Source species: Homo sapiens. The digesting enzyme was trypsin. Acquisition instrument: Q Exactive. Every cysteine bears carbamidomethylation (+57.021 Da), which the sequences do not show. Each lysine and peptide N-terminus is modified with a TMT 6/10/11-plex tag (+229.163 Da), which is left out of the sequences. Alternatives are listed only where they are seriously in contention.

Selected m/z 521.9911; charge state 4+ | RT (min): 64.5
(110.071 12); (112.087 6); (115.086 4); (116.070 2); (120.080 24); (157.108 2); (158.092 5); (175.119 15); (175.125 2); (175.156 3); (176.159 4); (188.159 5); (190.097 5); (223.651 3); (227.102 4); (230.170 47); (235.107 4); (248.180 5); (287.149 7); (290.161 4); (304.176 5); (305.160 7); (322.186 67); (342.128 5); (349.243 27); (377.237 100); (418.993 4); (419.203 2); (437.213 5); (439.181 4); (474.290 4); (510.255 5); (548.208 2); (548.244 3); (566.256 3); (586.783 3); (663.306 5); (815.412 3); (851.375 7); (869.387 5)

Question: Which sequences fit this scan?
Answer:
1. FPPEDFRHS(ph)PEDFR | 99%

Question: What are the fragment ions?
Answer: immonium H 110.071; immonium R-NH3 112.087; immonium F 120.080; y1-H2O 157.108; y1-NH3 158.092; y1 175.119; internal PE 227.102; tag ion 230.170; y2-H2O 304.176; y2-NH3 305.160; y2 322.186; internal PED 342.128; a1 349.243; b1 377.237; y3-H2O 419.203; y3 437.213; internal PPED 439.181; b2 474.290; y4-H2O 548.244; y4 566.256; y9-H3PO4 2+ 586.783; y5 663.306; b5 815.412; y7-H3PO4 869.387